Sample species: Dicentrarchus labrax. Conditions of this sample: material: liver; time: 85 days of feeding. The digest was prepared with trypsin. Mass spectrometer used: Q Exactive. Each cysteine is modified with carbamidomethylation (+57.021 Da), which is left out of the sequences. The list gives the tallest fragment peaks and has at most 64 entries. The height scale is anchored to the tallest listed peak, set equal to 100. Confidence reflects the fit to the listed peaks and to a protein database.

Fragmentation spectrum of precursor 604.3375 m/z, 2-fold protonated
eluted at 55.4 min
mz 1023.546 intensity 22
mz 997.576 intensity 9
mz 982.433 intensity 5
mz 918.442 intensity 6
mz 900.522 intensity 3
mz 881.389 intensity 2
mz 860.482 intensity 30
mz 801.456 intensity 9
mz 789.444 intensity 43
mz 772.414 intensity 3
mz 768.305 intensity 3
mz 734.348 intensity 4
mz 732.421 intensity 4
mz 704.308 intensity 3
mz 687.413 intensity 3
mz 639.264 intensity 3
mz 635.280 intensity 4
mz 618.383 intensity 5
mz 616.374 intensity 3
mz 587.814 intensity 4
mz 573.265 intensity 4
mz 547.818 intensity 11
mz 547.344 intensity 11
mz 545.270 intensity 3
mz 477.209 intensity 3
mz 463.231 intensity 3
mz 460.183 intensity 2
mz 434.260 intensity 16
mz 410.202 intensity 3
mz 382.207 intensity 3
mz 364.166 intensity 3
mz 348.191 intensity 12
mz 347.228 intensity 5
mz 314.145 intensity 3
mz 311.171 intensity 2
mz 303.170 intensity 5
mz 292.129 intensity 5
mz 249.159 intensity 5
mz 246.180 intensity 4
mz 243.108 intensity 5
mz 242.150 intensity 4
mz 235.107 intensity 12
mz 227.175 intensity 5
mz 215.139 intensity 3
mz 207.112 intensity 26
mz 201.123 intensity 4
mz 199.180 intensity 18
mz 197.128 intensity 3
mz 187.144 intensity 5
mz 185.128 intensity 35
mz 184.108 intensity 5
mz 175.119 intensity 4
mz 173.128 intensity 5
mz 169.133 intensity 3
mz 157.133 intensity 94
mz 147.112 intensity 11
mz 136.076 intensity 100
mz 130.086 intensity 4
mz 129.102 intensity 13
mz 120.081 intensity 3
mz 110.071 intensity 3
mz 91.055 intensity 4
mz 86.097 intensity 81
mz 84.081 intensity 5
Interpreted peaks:
mz,ion
147.112,y1
246.180,y2
347.228,y3
434.260,y4
547.344,y5
618.383,y6
732.421,y7
789.444,y8
860.482,y9
1023.546,y10
185.128,b2
348.191,b3
129.102,y1-H2O
130.086,y1-NH3
772.414,y8-NH3
573.265,b6-NH3
157.133,a2
173.128,internal-LS-CO
201.123,internal-LS
207.112,internal-YA-CO
235.107,internal-YA
243.108,internal-AGN
292.129,internal-YAG
314.145,internal-AGNA
84.081,imm(K-NH3)
86.097,imm(L/I)
136.076,imm(Y)
Leading candidate: AIYAGNALSTVK
Match probability: 99%
Mods: none; Elemental formula: C54H90N14O17; Precursor mass error: -0.3 ppm; Explained intensity: 77%; Organism: Dicentrarchus labrax
Likely interfering peptide: LITLEDEM[Oxidation]TK (2+, m/z 604.81): b2 227.175, y5 639.264, y6 768.305, y7 881.389, y8 982.433